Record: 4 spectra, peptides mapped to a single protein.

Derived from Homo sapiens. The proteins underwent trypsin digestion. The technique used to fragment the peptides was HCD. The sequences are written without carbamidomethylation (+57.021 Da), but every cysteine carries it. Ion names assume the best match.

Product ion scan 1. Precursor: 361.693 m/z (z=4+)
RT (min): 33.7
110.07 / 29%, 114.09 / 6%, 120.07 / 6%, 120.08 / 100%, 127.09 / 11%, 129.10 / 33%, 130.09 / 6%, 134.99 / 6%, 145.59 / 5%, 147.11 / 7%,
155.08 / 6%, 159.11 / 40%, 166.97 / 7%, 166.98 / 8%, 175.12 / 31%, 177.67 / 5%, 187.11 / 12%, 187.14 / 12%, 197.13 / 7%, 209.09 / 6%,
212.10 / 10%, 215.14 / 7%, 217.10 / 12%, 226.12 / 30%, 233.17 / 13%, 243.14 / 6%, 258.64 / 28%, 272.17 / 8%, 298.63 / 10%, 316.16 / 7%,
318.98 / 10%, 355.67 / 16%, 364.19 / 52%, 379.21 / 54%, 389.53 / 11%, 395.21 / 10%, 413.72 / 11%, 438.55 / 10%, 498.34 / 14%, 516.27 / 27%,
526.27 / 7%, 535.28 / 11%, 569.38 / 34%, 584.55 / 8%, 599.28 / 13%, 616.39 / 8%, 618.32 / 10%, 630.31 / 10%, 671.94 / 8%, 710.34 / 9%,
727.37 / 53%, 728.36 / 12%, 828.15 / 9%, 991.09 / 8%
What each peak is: 110.07 is immonium H; 120.08 is immonium F; 175.12 is y1; 197.13 is VP internal; 212.10 is PN internal; 233.17 is a2; 243.14 is b4-H2O++; 258.64 is y4++; 355.67 is y6-NH3++; 364.19 is y6++; 379.21 is y3; 395.21 is y10+++; 413.72 is y7++; 516.27 is y4; 526.27 is y9-H2O++; 535.28 is y9++; 618.32 is b5; 630.31 is y5; 710.34 is y6-NH3; 727.37 is y6
Top candidate: LFNKDVPNHGFR
Confidence: high

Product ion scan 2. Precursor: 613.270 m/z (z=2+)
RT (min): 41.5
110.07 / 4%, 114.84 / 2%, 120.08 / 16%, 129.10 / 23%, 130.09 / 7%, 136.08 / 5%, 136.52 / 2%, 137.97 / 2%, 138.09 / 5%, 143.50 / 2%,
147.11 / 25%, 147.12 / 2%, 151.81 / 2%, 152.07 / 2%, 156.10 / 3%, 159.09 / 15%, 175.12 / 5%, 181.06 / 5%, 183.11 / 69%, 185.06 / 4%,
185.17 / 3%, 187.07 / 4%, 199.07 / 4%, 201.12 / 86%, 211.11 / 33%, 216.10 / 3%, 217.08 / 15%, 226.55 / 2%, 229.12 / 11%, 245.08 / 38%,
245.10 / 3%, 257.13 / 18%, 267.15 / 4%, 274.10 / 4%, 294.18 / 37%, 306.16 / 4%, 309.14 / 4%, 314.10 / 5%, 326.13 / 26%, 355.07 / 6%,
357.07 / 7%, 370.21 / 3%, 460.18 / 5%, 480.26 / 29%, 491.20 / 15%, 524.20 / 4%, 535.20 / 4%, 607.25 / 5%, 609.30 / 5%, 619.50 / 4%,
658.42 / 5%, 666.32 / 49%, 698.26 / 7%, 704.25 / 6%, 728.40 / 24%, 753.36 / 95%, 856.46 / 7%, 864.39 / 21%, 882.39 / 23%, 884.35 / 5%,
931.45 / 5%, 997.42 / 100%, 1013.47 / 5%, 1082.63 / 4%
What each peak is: 120.08 is immonium F; 129.10 is y1-H2O; 130.09 is y1-NH3; 147.11 is y1; 159.09 is immonium W; 187.07 is GE internal; 199.07 is Q[Deamidated]S-H2O internal; 201.12 is a2; 211.11 is b2-H2O; 217.08 is Q[Deamidated]S internal; 229.12 is b2; 245.08 is DQ[Deamidated] internal; 274.10 is Q[Deamidated]SG internal; 294.18 is y2; 326.13 is b3-H2O; 460.18 is SGEW internal; 480.26 is y3; 609.30 is y4; 666.32 is y5; 753.36 is y6; 864.39 is y7-H2O; 882.39 is y7; 997.42 is y8
Top candidate: EVDQ[Deamidated]SGEWFK
Confidence: high

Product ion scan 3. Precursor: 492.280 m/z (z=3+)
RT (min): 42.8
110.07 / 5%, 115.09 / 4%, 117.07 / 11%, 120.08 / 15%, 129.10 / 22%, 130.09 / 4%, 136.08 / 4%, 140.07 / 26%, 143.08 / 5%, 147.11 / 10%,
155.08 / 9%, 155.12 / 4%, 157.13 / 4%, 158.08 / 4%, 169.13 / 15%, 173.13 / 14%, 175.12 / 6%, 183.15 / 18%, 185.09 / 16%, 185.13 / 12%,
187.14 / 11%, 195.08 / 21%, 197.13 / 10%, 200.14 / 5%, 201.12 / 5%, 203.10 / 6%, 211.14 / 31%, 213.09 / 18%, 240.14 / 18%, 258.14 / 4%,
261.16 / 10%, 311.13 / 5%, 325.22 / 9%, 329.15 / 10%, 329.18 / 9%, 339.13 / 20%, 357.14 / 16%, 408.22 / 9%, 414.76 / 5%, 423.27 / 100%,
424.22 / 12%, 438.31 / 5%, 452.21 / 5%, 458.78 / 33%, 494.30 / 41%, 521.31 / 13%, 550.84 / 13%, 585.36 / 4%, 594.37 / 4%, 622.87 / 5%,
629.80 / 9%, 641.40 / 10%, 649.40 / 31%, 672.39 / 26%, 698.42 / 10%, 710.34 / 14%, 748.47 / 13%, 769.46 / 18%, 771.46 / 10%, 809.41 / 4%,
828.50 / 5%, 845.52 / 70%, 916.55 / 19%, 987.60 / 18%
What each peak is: 115.09 is AA-CO internal; 120.08 is immonium F; 129.10 is y1-H2O; 130.09 is y1-NH3; 143.08 is AA internal; 147.11 is y1; 157.13 is IA-CO internal; 169.13 is PV-CO internal; 173.13 is SI-CO internal; 185.13 is IA internal; 197.13 is PV internal; 201.12 is SI internal; 203.10 is a2; 213.09 is b2-H2O; 240.14 is AAP internal; 258.14 is GSI internal; 261.16 is y2; 325.22 is PVK internal; 329.18 is GSIA internal; 357.14 is b4-H2O; 408.22 is y3; 414.76 is y7-NH3++; 423.27 is y7++; 438.31 is PVKL internal; 458.78 is y8++; 494.30 is y9++; 521.31 is y4; 550.84 is y10++; 585.36 is y11-H2O++; 594.37 is y11++; 622.87 is y12++; 649.40 is y5; 748.47 is y6; 828.50 is y7-NH3; 845.52 is y7; 987.60 is y9
Top candidate: ETGSIAAPVKLFNK
Confidence: high

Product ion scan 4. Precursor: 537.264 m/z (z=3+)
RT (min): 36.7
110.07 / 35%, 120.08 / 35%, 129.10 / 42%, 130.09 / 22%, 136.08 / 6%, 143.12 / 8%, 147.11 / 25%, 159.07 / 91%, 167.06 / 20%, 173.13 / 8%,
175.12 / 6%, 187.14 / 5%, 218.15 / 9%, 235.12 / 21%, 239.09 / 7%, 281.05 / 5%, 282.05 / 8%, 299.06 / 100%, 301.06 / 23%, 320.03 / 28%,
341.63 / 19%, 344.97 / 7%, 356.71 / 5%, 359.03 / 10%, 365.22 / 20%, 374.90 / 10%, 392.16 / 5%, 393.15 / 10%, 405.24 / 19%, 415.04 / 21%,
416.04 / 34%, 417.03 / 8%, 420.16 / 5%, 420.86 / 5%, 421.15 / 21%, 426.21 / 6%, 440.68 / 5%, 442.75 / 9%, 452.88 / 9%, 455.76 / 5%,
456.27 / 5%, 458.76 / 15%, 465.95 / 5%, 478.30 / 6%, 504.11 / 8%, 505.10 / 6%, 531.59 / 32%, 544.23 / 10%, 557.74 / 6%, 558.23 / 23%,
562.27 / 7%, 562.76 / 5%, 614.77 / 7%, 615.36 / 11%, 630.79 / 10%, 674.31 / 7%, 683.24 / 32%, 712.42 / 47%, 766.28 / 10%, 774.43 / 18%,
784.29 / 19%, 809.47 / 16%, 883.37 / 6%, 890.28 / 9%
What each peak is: 110.07 is immonium H; 120.08 is immonium F; 129.10 is y1-H2O; 130.09 is y1-NH3; 147.11 is y1; 218.15 is y2; 235.12 is PH internal; 341.63 is b6-H2O++; 356.71 is y6++; 365.22 is y3; 392.16 is b7-H2O++; 405.24 is y7++; 420.16 is b4-H2O; 421.15 is b4-NH3; 440.68 is b8-H2O++; 455.76 is y8++; 478.30 is y4; 531.59 is prec-NH3+++; 557.74 is b10-H2O++; 558.23 is b10-NH3++; 614.77 is b11-NH3++; 615.36 is y5; 683.24 is b6-NH3; 712.42 is y6; 784.29 is b7-NH3; 809.47 is y7
Top candidate: QDGHFDTPPHLFAK
Confidence: high

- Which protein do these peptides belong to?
  MBT domain-containing protein 1 (MBTD1, Q05BQ5).

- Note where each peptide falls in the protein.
  QDGHFDTPPHLFAK (360-373), EVDQSGEWFK (376-385), ETGSIAAPVKLFNK (472-485), LFNKDVPNHGFR (482-493).

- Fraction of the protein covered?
  Residues covered: 46; residues in the protein: 628; coverage: 7%.